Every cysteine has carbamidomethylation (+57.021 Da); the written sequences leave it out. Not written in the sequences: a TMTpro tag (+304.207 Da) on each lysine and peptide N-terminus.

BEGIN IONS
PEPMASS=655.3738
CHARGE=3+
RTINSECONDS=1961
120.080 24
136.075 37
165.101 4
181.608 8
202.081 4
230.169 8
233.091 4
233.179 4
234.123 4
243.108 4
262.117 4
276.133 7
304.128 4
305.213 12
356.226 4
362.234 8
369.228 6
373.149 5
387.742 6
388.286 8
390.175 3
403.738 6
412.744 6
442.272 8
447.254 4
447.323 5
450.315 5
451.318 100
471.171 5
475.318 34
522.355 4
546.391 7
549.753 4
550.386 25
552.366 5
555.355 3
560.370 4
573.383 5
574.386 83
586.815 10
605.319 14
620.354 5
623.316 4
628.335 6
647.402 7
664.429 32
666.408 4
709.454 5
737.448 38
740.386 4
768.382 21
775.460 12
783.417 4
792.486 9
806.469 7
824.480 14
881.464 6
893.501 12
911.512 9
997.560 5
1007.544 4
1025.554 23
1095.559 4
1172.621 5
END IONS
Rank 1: GLVYSSNFQNVK, near certain
Modifications: only the fixed ones
Chemical formula: C77[13C]14H144N18[15N]4O25
Monoisotopic mass: 1963.1024 Da
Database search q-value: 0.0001
Taxon: Homo sapiens
Stretches of unproven order: none
Annotation: 120.080 Imm-F; 136.075 Imm-Y; 202.081 int. SN; 234.123 int. NF-28; 243.108 int. QN; 262.117 int. NF; 276.133 int. FQ; 305.213 tag ion; 362.234 b1; 390.175 int. NFQ; 447.323 a2; 451.318 y1; 475.318 b2; 546.391 a3; 550.386 y2; 574.386 b3; 647.402 y3-17; 664.429 y3; 709.454 a4; 737.448 b4; 775.460 y4-17; 792.486 y4; 806.469 b5-18; 824.480 b5; 893.501 b6-18; 911.512 b6; 997.560 a7; 1007.544 b7-18; 1025.554 b7; 1172.621 b8

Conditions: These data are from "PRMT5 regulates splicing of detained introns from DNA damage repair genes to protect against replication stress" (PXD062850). Source organism: Homo sapiens. Recorded for this sample: material: Merkel cell carcinoma cells. Proteolysis: trypsin. Instrument and fragmentation method: Orbitrap Eclipse, HCD.